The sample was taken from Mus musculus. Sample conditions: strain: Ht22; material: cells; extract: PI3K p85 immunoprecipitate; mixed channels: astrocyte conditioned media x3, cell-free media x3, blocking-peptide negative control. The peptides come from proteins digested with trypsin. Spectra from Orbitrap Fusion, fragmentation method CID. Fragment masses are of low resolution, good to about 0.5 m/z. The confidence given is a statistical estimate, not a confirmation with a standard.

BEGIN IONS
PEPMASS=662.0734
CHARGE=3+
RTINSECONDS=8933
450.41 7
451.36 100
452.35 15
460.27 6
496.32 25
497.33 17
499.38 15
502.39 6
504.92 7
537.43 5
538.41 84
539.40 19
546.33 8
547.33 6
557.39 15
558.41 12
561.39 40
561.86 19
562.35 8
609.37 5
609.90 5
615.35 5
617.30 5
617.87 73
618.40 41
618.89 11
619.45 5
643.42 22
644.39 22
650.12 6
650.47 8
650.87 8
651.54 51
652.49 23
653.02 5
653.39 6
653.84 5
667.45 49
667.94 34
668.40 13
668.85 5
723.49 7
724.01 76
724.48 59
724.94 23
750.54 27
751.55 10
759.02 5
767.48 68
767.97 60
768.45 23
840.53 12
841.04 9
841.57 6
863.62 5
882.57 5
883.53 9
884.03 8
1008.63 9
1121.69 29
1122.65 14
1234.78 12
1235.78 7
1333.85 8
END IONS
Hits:
1. (+304.21)-VLTQDFLIVISK(+304.21), 0.99
Mods: an iTRAQ 8-plex tag on the N-terminus and an iTRAQ 8-plex tag on K12
Mass error: -12.4 ppm
Cleavages seen: 6 of 11
Species: Mus musculus
Measured neutral mass: 1983.198 Da
Cleavage: one end was not made by the enzyme
Order taken from the database: V1-F6
Ions assigned:
451.36	y1 +K(+304.21)
538.41	y2 +S
651.54	y3 +I
750.54	y4 +V
863.62	y5 +I
1008.63	b6
504.92	b6 2+
1121.69	b7 +L
561.39	b7 2+
1234.78	b8 +I
617.87	b8 2+
1333.85	b9 +V
667.45	b9 2+
724.01	b10 2+ +I
767.48	b11 2+ +S
499.38	b2-H2O
452.35	y1 isotope
539.40	y2 isotope
652.49	y3 isotope
751.55	y4 isotope
1122.65	b7 isotope
1235.78	b8 isotope